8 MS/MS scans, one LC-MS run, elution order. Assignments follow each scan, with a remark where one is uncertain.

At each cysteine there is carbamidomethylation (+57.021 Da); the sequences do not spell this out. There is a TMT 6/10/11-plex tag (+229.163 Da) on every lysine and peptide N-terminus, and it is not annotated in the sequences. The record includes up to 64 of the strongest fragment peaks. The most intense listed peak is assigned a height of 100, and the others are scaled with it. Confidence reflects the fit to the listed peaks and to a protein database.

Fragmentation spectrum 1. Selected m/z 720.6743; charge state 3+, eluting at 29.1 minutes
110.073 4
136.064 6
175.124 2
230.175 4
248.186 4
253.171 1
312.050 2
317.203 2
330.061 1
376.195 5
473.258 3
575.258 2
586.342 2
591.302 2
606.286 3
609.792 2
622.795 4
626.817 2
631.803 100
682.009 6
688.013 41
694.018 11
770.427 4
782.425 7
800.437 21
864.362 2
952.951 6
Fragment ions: 376.195 y4, 606.286 y6, 864.362 y8, 575.258 y10++, 631.803 y11++, 317.203 b1, 622.795 y11-H2O++, 473.258 b3-H3PO4, 586.342 b4-H3PO4, 800.437 b6-H3PO4, 688.013 parent-H3PO4+++
Best candidate: SS(ph)SLVDIREEETEGGSR, 50%; else SSS(ph)LVDIREEETEGGSR, 45%
Protein: Alsin (ALS2, Q96Q42); Observed mass: 2159.001 Da

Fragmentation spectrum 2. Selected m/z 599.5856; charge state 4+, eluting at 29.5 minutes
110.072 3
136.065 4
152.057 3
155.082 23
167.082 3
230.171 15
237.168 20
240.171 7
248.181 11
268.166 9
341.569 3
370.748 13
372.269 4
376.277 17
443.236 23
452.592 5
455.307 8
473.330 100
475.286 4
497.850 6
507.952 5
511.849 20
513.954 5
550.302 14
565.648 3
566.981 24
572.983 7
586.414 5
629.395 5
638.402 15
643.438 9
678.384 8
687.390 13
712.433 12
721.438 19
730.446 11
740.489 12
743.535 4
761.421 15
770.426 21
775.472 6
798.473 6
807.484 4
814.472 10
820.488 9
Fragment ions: 376.277 y1, 473.330 y2, 237.168 y2++, 586.414 y3, 643.438 y4, 740.489 y5, 370.748 y5++, 743.535 b2, 372.269 b2++, 455.307 b4-H3PO4++, 511.849 b5-H3PO4++, 687.390 b8-H3PO4++, 155.082 int(PG), 268.166 int(PGL), 230.171 whole tag
Best candidate: KRPS(ph)LPSS(ph)PSPGLPK, 75%; else KRPS(ph)LPS(ph)SPSPGLPK, 15%; else KRPS(ph)LPSSPS(ph)PGLPK, 5%
Protein: Transforming growth factor beta-1-induced transcript 1 protein (TGFB1I1, O43294); Observed mass: 2394.313 Da

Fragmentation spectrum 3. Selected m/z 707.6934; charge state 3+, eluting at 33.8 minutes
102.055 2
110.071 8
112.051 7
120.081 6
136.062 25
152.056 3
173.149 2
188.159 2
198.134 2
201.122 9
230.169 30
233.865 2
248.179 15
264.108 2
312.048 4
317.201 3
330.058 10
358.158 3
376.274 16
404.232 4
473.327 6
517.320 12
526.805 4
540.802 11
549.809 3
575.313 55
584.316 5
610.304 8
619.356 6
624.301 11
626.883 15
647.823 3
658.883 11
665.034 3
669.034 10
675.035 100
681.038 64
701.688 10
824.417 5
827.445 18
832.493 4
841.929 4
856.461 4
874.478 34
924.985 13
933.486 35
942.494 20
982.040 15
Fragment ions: 376.274 y1, 619.356 y3, 874.478 y6, 647.823 y9++, 317.201 b1, 404.232 b2, 517.320 b3, 827.445 b5, 540.802 b7++, 624.301 b8++, 856.461 y6-H2O, 575.313 b8-H3PO4++, 824.417 b13-H3PO4++, 675.035 parent-H3PO4+++, 701.688 parent-H2O+++, 201.122 int(SL), 102.055 immonium E, 120.081 immonium F, 230.169 whole tag
Best candidate: SSLYFPRS(ph)PSANEK, 99%
Calculated mass: 2120.0709 Da; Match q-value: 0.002; Protein: F-BAR and double SH3 domains protein 2 (FCHSD2, O94868); Observed mass: 2120.058 Da

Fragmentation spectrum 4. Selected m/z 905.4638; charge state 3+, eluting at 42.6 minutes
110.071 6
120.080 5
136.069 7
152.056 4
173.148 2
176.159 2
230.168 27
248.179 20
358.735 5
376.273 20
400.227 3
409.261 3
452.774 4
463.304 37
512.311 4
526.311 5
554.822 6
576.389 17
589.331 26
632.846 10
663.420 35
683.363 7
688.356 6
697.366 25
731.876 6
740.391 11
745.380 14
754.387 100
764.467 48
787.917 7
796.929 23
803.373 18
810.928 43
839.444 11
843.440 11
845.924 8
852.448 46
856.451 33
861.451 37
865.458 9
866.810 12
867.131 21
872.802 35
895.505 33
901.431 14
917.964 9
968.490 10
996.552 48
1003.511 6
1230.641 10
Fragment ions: 376.273 y1, 463.304 y2, 576.389 y3, 663.420 y4, 764.467 y5, 895.505 y6, 996.552 y7, 358.735 b2++, 409.261 b3++, 452.774 b4++, 526.311 b5++, 554.822 b6++, 803.373 b10++, 589.331 b7-H3PO4++, 632.846 b8-H3PO4++, 697.366 b9-H3PO4++, 754.387 b10-H3PO4++, 810.928 b11-H3PO4++, 861.451 b12-H3PO4++, 901.431 b12-H2O++, 872.802 parent-H3PO4+++, 120.080 immonium F, 230.168 whole tag
Best candidate: KETSFGS(ph)SENITMTSLSK, 90%; else KETSFGSS(ph)ENITMTSLSK, 10%
Calculated mass: 2713.3854 Da; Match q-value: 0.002; Protein: Synergin gamma (SYNRG, Q9UMZ2); Observed mass: 2713.370 Da

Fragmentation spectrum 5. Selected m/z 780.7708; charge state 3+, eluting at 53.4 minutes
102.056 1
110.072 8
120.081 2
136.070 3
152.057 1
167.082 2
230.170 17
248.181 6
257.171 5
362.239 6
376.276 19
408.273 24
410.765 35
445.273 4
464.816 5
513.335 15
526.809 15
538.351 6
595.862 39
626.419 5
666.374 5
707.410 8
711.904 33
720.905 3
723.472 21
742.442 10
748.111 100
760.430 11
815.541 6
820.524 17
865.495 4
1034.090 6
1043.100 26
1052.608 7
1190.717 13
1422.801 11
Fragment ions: 376.276 y1, 513.335 y2, 257.171 y2++, 626.419 y3, 723.472 y4, 362.239 y4++, 820.524 y5, 410.765 y5++, 815.541 b3, 408.273 b3++, 464.816 b4++, 538.351 b5++, 1190.717 b6, 595.862 b6++, 445.273 y6-H3PO4++, 1052.608 y7-H3PO4, 526.809 y7-H3PO4++, 1422.801 b8-H3PO4, 711.904 b8-H3PO4++, 760.430 b9-H3PO4++, 865.495 b11-H3PO4++, 748.111 parent-H3PO4+++, 110.072 immonium H, 120.081 immonium F, 230.170 whole tag
Best candidate: LKDLFDYS(ph)PPLHK, 99%
Calculated mass: 2339.2899 Da; Protein: Bcl-2-associated transcription factor 1 (BCLAF1, Q9NYF8); Observed mass: 2339.291 Da

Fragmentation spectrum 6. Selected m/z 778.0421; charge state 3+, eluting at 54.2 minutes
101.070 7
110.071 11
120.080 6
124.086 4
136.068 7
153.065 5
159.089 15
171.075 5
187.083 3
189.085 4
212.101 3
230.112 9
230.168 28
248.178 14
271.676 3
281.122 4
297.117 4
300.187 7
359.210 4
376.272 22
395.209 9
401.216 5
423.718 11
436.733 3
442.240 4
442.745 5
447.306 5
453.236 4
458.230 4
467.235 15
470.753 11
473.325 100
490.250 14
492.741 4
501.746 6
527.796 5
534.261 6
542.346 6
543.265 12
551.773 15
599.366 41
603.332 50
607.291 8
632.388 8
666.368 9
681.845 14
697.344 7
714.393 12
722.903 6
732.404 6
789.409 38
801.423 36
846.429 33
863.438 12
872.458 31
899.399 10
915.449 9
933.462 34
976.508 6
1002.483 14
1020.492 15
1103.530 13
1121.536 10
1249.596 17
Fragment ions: 376.272 y1, 473.325 y2, 697.344 y4, 899.399 y6, 359.210 b1, 490.250 b2, 603.332 b3, 789.409 b4, 846.429 b5, 933.462 b6, 1020.492 b7, 1121.536 b8, 1249.596 b9, 542.346 y3-H3PO4, 271.676 y3-H3PO4++, 599.366 y4-H3PO4, 300.187 y4-H3PO4++, 714.393 y5-H3PO4, 801.423 y6-H3PO4, 401.216 y6-H3PO4++, 872.458 y7-H3PO4, 436.733 y7-H3PO4++, 915.449 b6-H2O, 1002.483 b7-H2O, 1103.530 b8-H2O, 171.075 int(ST-H2O), 189.085 int(ST), 212.101 int(TQ-H2O), 230.112 int(TQ), 101.070 immonium Q, 159.089 immonium W, 230.168 whole tag
Best candidate: EMLWGSSTQLASDGS(ph)PK, 99%
Calculated mass: 2331.1224 Da; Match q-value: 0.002; Protein: Dedicator of cytokinesis protein 11 (DOCK11, Q5JSL3); Observed mass: 2331.104 Da

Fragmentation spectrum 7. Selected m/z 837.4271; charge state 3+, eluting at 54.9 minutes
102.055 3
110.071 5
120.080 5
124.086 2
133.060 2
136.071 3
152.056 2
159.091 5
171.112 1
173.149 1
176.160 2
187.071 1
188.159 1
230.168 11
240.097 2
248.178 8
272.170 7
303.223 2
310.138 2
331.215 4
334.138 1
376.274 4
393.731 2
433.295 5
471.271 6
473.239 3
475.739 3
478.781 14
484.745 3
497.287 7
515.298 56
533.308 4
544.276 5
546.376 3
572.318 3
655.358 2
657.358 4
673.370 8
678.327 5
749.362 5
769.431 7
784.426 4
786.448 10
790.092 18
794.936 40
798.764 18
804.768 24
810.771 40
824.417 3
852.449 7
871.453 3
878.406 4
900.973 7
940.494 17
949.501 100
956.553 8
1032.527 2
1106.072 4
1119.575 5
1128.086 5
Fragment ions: 272.170 y2, 786.448 y7, 393.731 y7++, 956.553 y9, 478.781 y9++, 673.370 y12++, 794.936 y15++, 852.449 y16++, 900.973 y17++, 949.501 y18++, 331.215 b1, 769.431 y7-NH3, 940.494 y18-H2O++, 515.298 b3-H3PO4, 303.223 a1, 804.768 parent-H3PO4+++, 171.112 int(GL), 187.071 int(EG), 310.138 int(PPD), 334.138 int(FEG), 102.055 immonium E, 120.080 immonium F, 230.168 whole tag
Best candidate: TTT(ph)PPDSGVLFEGLGISTRPR, 85%; else TT(ph)TPPDSGVLFEGLGISTRPR, 5%
Calculated mass: 2509.2781 Da; Protein: E3 ubiquitin-protein ligase Topors (TOPORS, Q9NS56); Observed mass: 2509.259 Da

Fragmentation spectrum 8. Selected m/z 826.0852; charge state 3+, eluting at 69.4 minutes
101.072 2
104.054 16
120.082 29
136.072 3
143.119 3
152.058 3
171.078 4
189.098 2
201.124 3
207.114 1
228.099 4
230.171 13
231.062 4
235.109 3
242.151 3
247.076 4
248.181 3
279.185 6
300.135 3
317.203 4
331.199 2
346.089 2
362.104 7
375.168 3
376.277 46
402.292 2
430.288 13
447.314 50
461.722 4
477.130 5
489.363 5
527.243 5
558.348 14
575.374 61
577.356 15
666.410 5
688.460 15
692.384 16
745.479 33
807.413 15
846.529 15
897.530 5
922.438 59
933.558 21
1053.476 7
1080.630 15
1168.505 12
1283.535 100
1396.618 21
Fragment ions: 376.277 y1, 447.314 y2, 575.374 y3, 688.460 y4, 745.479 y5, 846.529 y6, 933.558 y7, 1080.630 y8, 317.203 b1, 430.288 b2, 577.356 b3, 692.384 b4, 807.413 b5, 922.438 b6, 1053.476 b7, 1168.505 b8, 1283.535 b9, 1396.618 b10, 558.348 y3-NH3, 402.292 a2, 207.114 int(FS-CO), 231.062 int(DD), 235.109 int(FS), 242.151 int(IQ), 247.076 int(DM), 346.089 int(DDD), 362.104 int(DDM), 477.130 int(DDDM), 101.072 immonium Q, 104.054 immonium M, 120.082 immonium F, 230.171 whole tag
Best candidate: SIFDDDMDDIFSTGIQAK, 99%
Calculated mass: 2475.2245 Da; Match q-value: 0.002; Protein: WASH complex subunit 2C (WASHC2C, Q9Y4E1); Observed mass: 2475.234 Da

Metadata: Origin (species): Homo sapiens. The study compares two structurally related multi-kinase inhibitors, foretinib and cabozantinib, in lung cancer cells to explain their different anticancer activity. This dataset holds IMAC phosphoproteomics of H1155 cells treated with either drug or DMSO in duplicate, with all six samples combined in one TMT 6-plex pool and split into fractions. Digestion was done with trypsin. Mass spectrometer: Q Exactive.